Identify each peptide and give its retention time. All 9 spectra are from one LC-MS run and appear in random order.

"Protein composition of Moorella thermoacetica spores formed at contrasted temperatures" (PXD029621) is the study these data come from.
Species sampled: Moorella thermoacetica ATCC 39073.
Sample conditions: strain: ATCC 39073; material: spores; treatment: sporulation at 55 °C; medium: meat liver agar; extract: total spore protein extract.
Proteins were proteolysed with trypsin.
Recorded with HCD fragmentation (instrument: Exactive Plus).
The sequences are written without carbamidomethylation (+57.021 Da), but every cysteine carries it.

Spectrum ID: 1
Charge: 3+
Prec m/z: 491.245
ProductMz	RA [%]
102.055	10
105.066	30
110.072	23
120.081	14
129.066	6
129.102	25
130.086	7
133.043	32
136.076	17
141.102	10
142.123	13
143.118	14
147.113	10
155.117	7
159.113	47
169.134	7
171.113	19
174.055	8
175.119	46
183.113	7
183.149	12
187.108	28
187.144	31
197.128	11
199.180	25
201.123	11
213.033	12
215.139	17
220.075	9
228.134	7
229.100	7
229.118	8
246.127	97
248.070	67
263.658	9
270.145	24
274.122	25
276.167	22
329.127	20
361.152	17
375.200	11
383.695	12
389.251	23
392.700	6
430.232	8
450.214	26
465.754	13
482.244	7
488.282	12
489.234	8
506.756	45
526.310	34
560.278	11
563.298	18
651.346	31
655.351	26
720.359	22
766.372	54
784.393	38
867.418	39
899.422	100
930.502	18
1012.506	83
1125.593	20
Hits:
1) VSCIIDEEHLTR (prob. 0.99)
Interpreted peaks:
* 175.119 = y1
* 276.167 = y2
* 389.251 = y3
* 526.310 = y4
* 263.658 = y4^2
* 655.351 = y5
* 784.393 = y6
* 392.700 = y6^2
* 899.422 = y7
* 450.214 = y7^2
* 1012.506 = y8
* 506.756 = y8^2
* 1125.593 = y9
* 563.298 = y9^2
* 187.108 = b2
* 383.695 = y6-H2O^2
* 329.127 = b3-H2O
* 159.113 = a2
* 187.144 = internal LT-CO
* 197.128 = internal LT-H2O
* 201.123 = internal ID-CO
* 215.139 = internal LT
* 220.075 = internal SC-CO
* 229.118 = internal ID
* 246.127 = internal CI-CO
* 248.070 = internal SC
* 274.122 = internal CI
* 361.152 = internal SCI
* 102.055 = Imm-E
* 110.072 = Imm-H
* 133.043 = Imm-C(cam)
Retention time: 37.8 min

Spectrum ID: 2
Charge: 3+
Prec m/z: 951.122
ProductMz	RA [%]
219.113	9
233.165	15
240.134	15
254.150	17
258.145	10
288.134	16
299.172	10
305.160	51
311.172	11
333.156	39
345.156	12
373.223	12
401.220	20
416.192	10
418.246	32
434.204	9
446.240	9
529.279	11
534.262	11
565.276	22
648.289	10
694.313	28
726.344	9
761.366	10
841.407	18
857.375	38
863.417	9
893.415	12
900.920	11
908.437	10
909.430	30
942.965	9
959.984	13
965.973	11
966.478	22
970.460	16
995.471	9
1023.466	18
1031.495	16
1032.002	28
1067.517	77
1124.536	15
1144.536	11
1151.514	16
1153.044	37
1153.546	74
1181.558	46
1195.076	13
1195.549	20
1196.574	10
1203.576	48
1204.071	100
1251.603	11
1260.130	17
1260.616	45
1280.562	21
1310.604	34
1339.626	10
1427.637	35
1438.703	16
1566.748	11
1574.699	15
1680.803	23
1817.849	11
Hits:
1) GGAFLTGWMLHNQKENPLYEQFDR (prob. 0.99)
Interpreted peaks:
* 219.113 = y3^2
* 565.276 = y4
* 694.313 = y5
* 857.375 = y6
* 970.460 = y7
* 1067.517 = y8
* 534.262 = y8^2
* 1181.558 = y9
* 1310.604 = y10
* 1438.703 = y11
* 1566.748 = y12
* 1680.803 = y13
* 1817.849 = y14
* 909.430 = y14^2
* 965.973 = y15^2
* 1031.495 = y16^2
* 1124.536 = y17^2
* 1153.044 = y18^2
* 1203.576 = y19^2
* 1260.130 = y20^2
* 333.156 = b4
* 446.240 = b5
* 900.920 = y14-NH3^2
* 1144.536 = y18-NH3^2
* 1195.076 = y19-NH3^2
* 1251.603 = y20-NH3^2
* 529.279 = b6-H2O
* 1153.546 = b11-H2O
* 305.160 = a4
* 418.246 = a5
* 240.134 = internal KE-H2O
* 258.145 = internal KE
* 345.156 = internal TGW
* 966.478 = y15^2 isotope
* 1032.002 = y16^2 isotope
* 1204.071 = y19^2 isotope
Retention time: 67.2 min

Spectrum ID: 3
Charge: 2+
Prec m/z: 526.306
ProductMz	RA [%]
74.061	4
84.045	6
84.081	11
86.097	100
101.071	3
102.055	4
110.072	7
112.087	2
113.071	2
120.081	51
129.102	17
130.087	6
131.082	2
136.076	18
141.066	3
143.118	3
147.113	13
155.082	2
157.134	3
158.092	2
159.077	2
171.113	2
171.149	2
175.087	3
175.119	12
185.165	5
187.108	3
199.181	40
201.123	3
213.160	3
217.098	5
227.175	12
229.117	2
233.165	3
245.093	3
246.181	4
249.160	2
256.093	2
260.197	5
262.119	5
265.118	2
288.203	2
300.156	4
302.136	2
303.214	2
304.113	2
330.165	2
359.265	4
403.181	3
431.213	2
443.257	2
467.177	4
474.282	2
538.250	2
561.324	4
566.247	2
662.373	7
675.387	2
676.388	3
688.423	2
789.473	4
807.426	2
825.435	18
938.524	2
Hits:
1) LLYTSDVLK (prob. 0.99)
Interpreted peaks:
* 147.113 = y1
* 260.197 = y2
* 359.265 = y3
* 561.324 = y5
* 662.373 = y6
* 825.435 = y7
* 938.524 = y8
* 227.175 = b2
* 129.102 = y1-H2O
* 130.087 = y1-NH3
* 807.426 = y7-H2O
* 199.181 = a2
* 185.165 = internal VL-CO
* 213.160 = internal VL
* 265.118 = internal YT
* 302.136 = internal SDV
* 304.113 = internal TSD
* 403.181 = internal TSDV
* 467.177 = internal YTSD
* 74.061 = Imm-T
* 84.081 = Imm-K-NH3
* 86.097 = Imm-L/I
* 136.076 = Imm-Y
Retention time: 47.4 min

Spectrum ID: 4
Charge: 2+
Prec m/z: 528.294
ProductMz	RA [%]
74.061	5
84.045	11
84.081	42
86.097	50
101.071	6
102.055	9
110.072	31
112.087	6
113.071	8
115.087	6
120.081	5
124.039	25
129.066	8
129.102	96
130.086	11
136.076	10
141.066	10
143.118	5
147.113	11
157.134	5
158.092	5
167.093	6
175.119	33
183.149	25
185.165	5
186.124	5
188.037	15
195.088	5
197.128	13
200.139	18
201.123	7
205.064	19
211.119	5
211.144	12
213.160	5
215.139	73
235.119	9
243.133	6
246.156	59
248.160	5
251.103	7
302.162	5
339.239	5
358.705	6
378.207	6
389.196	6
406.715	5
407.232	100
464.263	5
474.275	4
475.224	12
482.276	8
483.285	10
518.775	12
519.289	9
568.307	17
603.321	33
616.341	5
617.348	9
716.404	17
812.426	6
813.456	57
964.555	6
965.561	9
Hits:
1) EIPLKNDAR (prob. 0.99)
Interpreted peaks:
* 175.119 = y1
* 246.156 = y2
* 475.224 = y4
* 603.321 = y5
* 302.162 = y5^2
* 716.404 = y6
* 358.705 = y6^2
* 813.456 = y7
* 407.232 = y7^2
* 243.133 = b2
* 158.092 = y1-NH3
* 102.055 = a1
* 215.139 = a2
* 519.289 = parent-H2O^2
* 183.149 = internal IP-CO
* 211.144 = internal IP
* 339.239 = internal PLK
* 568.307 = internal PLKND
* 84.045 = Imm-E-H2O
* 84.081 = Imm-K-NH3
* 86.097 = Imm-L/I
* 112.087 = Imm-R-NH3
Retention time: 19.4 min

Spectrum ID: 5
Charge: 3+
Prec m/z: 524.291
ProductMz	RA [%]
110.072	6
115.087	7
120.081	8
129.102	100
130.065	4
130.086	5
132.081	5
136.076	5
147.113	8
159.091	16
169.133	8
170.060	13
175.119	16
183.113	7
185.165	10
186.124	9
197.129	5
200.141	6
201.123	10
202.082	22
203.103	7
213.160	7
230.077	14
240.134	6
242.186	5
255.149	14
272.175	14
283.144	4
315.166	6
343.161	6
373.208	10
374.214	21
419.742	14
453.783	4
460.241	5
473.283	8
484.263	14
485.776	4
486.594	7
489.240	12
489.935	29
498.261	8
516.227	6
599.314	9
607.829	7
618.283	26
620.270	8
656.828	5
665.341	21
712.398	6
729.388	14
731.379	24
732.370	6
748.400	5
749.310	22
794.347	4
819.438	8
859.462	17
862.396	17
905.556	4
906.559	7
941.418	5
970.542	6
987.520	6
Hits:
1) LKDNLQKLEDQAR (prob. 0.99)
Interpreted peaks:
* 175.119 = y1
* 374.214 = y3
* 489.240 = y4
* 618.283 = y5
* 859.462 = y7
* 987.520 = y8
* 607.829 = y10^2
* 665.341 = y11^2
* 729.388 = y12^2
* 486.594 = y12^3
* 242.186 = b2
* 712.398 = b6
* 599.314 = y10-NH3^2
* 656.828 = y11-NH3^2
* 343.161 = internal DNL
Likely also present: WLECSPEK [z=2] - y1 147.113, y3 373.208, y4 460.241, y5 620.270, y6 749.310, y7 862.396
Retention time: 31.5 min

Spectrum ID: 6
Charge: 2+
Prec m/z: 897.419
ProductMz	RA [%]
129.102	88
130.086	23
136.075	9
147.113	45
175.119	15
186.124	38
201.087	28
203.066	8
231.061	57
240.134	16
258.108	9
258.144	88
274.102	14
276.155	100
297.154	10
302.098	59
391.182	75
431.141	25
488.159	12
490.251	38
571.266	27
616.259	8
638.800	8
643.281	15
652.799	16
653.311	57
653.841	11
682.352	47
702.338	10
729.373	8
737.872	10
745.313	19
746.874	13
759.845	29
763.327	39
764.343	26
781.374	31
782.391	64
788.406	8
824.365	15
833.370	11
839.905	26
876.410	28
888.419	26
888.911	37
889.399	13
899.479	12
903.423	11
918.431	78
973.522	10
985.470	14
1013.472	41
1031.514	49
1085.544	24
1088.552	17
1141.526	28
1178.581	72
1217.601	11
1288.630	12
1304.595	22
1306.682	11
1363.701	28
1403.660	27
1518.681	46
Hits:
1) DDAEGKFLHQYVDEK (prob. 0.99)
Interpreted peaks:
* 147.113 = y1
* 276.155 = y2
* 391.182 = y3
* 490.251 = y4
* 653.311 = y5
* 781.374 = y6
* 918.431 = y7
* 1031.514 = y8
* 1178.581 = y9
* 1306.682 = y10
* 653.841 = y10^2
* 1363.701 = y11
* 682.352 = y11^2
* 746.874 = y12^2
* 782.391 = y13^2
* 839.905 = y14^2
* 231.061 = b2
* 302.098 = b3
* 431.141 = b4
* 488.159 = b5
* 616.259 = b6
* 763.327 = b7
* 876.410 = b8
* 1013.472 = b9
* 1141.526 = b10
* 571.266 = b10^2
* 1304.595 = b11
* 652.799 = b11^2
* 1403.660 = b12
* 702.338 = b12^2
* 1518.681 = b13
* 759.845 = b13^2
* 824.365 = b14^2
* 129.102 = y1-H2O
* 130.086 = y1-NH3
* 258.144 = y2-H2O
* 764.343 = y6-NH3
* 737.872 = y12-H2O^2
* 745.313 = b7-H2O
* 203.066 = a2
* 274.102 = a3
* 985.470 = a9
* 888.419 = parent-H2O^2
* 888.911 = parent-NH3^2
* 186.124 = internal GK
* 201.087 = internal AE
* 258.108 = internal AEG
* 136.075 = Imm-Y
Retention time: 43.9 min

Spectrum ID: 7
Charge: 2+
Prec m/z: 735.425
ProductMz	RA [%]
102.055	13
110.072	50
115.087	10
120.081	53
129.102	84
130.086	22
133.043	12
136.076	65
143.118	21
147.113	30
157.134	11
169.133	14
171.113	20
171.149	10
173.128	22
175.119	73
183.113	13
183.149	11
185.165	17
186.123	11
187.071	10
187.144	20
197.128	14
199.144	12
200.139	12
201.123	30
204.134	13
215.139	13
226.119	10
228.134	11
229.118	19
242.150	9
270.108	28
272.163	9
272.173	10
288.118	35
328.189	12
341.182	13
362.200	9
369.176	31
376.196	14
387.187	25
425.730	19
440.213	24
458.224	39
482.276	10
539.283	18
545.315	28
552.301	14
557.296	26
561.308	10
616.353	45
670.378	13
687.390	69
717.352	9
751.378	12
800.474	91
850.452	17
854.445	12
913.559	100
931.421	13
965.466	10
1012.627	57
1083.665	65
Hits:
1) ADTVAVILAAGQGKR (prob. 0.99)
Interpreted peaks:
* 175.119 = y1
* 545.315 = y5
* 616.353 = y6
* 687.390 = y7
* 800.474 = y8
* 913.559 = y9
* 1012.627 = y10
* 1083.665 = y11
* 187.071 = b2
* 288.118 = b3
* 387.187 = b4
* 458.224 = b5
* 557.296 = b6
* 670.378 = b7
* 270.108 = b3-H2O
* 369.176 = b4-H2O
* 440.213 = b5-H2O
* 539.283 = b6-H2O
* 143.118 = internal VA-CO
* 171.113 = internal VA
* 173.128 = internal TV-CO
* 183.113 = internal TV-H2O
* 186.123 = internal GK
* 201.123 = internal TV
* 272.163 = internal TVA
Retention time: 49.5 min

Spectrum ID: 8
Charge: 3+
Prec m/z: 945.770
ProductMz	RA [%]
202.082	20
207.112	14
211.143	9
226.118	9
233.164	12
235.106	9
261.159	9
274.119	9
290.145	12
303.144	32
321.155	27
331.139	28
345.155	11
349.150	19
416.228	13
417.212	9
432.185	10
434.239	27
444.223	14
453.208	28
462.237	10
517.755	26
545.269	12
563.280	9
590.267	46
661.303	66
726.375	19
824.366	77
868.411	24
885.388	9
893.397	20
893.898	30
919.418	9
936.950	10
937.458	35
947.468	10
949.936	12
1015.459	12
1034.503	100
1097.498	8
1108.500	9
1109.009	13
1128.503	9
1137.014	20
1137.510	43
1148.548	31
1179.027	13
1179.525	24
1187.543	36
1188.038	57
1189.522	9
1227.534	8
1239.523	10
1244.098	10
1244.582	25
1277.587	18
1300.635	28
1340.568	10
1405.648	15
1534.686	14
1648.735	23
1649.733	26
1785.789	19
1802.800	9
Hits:
1) GGSFLTGWMLHNEQENPLYAHYDR (prob. 0.99)
Interpreted peaks:
* 290.145 = y2
* 453.208 = y3
* 590.267 = y4
* 661.303 = y5
* 824.366 = y6
* 937.458 = y7
* 1034.503 = y8
* 517.755 = y8^2
* 1148.548 = y9
* 1277.587 = y10
* 1405.648 = y11
* 1534.686 = y12
* 1648.735 = y13
* 1785.789 = y14
* 893.397 = y14^2
* 1015.459 = y16^2
* 1108.500 = y17^2
* 1137.014 = y18^2
* 202.082 = b3
* 349.150 = b4
* 462.237 = b5
* 563.280 = b6
* 1128.503 = y18-NH3^2
* 1179.027 = y19-NH3^2
* 331.139 = b4-H2O
* 444.223 = b5-H2O
* 545.269 = b6-H2O
* 919.418 = b9-H2O
* 321.155 = a4
* 434.239 = a5
* 207.112 = internal SF-CO
* 211.143 = internal PL
* 233.164 = internal FL-CO
* 235.106 = internal SF
* 261.159 = internal FL
* 345.155 = internal TGW
* 893.898 = y14^2 isotope
* 1109.009 = y17^2 isotope
* 1137.510 = y18^2 isotope
* 1179.525 = y19-NH3^2 isotope
* 1649.733 = y13 isotope
Retention time: 66.4 min

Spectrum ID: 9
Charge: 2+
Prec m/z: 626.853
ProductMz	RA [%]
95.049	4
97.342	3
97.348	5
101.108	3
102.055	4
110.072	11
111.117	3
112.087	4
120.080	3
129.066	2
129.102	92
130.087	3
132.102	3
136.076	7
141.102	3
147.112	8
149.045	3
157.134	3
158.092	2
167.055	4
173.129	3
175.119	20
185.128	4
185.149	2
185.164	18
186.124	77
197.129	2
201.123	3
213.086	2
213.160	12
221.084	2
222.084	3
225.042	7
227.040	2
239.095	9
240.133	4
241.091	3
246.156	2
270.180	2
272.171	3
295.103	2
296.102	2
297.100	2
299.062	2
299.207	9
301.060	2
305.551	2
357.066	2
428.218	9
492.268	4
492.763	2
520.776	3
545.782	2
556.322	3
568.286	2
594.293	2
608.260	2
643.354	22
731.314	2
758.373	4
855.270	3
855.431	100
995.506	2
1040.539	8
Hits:
1) VLGKPDSPAAAAR (prob. 0.99)
Interpreted peaks:
* 175.119 = y1
* 246.156 = y2
* 556.322 = y6
* 643.354 = y7
* 758.373 = y8
* 855.431 = y9
* 428.218 = y9^2
* 492.268 = y10^2
* 1040.539 = y11
* 520.776 = y11^2
* 213.160 = b2
* 270.180 = b3
* 158.092 = y1-NH3
* 185.164 = a2
* 240.133 = internal PAA
* 299.207 = internal LGK
* 101.108 = Imm-K
* 112.087 = Imm-R-NH3
Retention time: 19.8 min